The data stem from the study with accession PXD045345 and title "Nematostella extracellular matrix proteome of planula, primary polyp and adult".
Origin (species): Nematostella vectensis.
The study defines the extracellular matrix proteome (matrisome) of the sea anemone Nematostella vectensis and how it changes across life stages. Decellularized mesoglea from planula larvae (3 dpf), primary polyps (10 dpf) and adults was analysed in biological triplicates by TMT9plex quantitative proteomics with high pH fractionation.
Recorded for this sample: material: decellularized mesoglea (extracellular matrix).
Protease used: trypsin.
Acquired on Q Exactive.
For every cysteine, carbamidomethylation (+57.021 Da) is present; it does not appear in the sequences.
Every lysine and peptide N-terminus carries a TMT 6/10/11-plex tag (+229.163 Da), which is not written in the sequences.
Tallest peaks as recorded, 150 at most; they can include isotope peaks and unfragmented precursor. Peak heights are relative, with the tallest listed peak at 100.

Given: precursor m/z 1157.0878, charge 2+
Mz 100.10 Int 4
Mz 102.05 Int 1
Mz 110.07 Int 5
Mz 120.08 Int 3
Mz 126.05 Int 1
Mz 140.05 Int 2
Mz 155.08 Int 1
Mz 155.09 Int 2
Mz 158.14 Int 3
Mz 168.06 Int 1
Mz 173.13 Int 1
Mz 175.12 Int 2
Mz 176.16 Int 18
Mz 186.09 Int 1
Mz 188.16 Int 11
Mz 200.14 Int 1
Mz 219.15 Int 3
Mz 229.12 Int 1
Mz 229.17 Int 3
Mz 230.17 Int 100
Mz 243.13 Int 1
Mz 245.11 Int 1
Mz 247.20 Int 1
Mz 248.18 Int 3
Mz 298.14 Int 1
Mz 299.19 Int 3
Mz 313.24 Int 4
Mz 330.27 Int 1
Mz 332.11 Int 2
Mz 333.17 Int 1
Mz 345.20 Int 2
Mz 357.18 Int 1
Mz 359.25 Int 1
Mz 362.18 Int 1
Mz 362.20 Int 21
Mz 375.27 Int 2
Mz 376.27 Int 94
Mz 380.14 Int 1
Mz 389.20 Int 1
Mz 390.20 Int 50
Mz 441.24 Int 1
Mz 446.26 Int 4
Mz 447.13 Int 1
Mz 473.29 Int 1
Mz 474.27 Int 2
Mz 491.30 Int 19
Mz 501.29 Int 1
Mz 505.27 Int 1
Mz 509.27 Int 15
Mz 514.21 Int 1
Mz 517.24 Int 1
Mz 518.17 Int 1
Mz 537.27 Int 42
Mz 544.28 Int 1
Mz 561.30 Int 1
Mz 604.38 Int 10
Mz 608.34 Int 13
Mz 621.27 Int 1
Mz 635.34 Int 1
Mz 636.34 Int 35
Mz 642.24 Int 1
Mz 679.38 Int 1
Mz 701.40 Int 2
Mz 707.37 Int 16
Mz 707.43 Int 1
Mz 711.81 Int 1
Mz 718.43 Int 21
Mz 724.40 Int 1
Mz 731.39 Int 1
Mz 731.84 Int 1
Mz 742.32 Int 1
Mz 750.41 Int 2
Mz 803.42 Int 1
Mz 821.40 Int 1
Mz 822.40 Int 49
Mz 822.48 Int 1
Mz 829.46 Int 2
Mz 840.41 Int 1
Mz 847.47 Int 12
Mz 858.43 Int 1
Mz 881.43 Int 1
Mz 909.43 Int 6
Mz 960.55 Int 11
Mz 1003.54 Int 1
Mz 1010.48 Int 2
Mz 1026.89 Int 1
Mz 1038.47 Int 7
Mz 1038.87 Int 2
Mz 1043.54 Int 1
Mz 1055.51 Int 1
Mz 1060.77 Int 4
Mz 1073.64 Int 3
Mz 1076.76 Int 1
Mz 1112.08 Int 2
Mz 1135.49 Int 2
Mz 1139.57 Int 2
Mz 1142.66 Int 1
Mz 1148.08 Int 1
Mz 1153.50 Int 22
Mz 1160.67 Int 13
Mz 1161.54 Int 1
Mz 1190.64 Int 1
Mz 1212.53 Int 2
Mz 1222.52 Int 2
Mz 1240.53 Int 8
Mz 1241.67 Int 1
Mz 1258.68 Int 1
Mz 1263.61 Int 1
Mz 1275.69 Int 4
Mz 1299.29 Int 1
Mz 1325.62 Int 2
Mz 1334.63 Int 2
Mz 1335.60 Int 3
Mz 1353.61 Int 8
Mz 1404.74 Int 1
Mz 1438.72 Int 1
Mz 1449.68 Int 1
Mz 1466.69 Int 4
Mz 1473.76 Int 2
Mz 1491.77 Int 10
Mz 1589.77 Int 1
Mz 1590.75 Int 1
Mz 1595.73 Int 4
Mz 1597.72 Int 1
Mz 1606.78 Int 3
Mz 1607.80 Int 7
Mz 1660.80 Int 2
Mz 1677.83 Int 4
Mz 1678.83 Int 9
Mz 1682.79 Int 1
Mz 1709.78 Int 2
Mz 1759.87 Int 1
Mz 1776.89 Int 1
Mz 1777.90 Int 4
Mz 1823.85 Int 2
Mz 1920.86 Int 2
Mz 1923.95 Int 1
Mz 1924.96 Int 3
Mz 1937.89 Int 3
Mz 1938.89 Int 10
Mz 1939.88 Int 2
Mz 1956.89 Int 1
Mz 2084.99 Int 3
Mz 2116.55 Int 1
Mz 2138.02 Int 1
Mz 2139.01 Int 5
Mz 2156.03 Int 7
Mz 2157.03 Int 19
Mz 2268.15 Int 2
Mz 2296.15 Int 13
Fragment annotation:
376.27: y1+ +K
491.30: y2+ +D
604.38: y3+ +L
718.43: y4+ +N
847.47: y5+ +E
960.55: y6+ +L
1073.64: y7+ +L
1160.67: y8+ +S
1275.69: y9+ +D
1404.74: y10+ +E
1491.77: y11+ +S
1606.78: y12+ +D
1677.83: y13+ +A
1776.89: y14+ +V
1923.95: y15+ +F
390.20: b1+ +C
537.27: b2+ +F
636.34: b3+ +V
707.37: b4+ +A
822.40: b5+ +D
909.43: b6+ +S
1038.47: b7+ +E
1153.50: b8+ +D
1240.53: b9+ +S
1353.61: b10+ +L
1466.69: b11+ +L
1595.73: b12+ +E
1709.78: b13+ +N
1937.89: b15+ +LD
359.25: y1-NH3+
473.29: y2-H2O+
474.27: y2-NH3+
701.40: y4-NH3+
829.46: y5-H2O+
1142.66: y8-H2O+
1258.68: y9-NH3+
1473.76: y11-H2O+
1589.77: y12-NH3+
1660.80: y13-NH3+
1759.87: y14-NH3+
1135.49: b8-H2O+
1222.52: b9-H2O+
1335.60: b10-H2O+
1920.86: b15-NH3+
362.20: a1+
509.27: a2+
608.34: a3+
679.38: a4+
881.43: a6+
1010.48: a7+
1212.53: a9+
1325.62: a10+
1148.08: p-H2O++
229.12: internal-LD
243.13: internal-LE
332.11: internal-DSE
357.18: internal-LEN
447.13: internal-DSED
102.05: imm(E)
120.08: imm(F)
230.17: whole tag
Putative peptide: CFVADSEDSLLENLDK, probability 99%
Modified residues: only the fixed ones | Elemental formula: C94[13C]8H163N21[15N]2O35S | Share of listed intensity explained: 75% | Species: Nematostella vectensis | Observed mass: 2312.161 Da | Order not shown by the fragments: none